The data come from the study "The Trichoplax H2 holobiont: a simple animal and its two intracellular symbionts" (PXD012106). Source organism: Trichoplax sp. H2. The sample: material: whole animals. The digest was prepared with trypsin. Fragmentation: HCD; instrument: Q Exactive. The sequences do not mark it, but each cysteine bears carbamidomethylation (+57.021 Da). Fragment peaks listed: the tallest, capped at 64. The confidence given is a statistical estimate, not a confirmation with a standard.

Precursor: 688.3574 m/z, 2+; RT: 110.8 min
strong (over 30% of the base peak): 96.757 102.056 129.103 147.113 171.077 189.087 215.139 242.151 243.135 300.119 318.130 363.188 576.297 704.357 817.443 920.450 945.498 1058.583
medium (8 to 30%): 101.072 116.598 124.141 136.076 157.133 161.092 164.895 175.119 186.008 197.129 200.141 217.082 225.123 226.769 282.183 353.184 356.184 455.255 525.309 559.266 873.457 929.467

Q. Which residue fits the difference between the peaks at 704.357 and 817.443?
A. The peaks are 113.086 apart, matching leucine or isoleucine (L/I) with residue mass 113.084.

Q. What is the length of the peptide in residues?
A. Residue count: 12.

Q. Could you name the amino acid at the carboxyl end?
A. The residue is lysine (K).

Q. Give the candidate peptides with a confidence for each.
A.
1) TSELQLQNVSEK	0.99

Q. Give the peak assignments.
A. y7 (817.443), y3 (363.188), b3 (318.130), b3-H2O (300.119), y1-H2O (129.103), int. EL (243.135), int. EL-CO (215.139), b2-H2O (171.077), b2 (189.087), int. LQ (242.151), y5 (576.297), y8 (945.498), y1 (147.113), y6 (704.357), y9 (1058.583), Imm-E (102.056), a2 (161.092), b5 (559.266), Imm-Q (101.072), int. SE (217.082), int. EL-H2O (225.123)

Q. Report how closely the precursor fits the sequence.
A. The calculated m/z comes out at 688.3568, for an error of +0.9 ppm.

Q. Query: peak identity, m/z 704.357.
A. At m/z 704.357 the ion is y6, which denotes the last 6 residues (QNVSEK), charge 1+.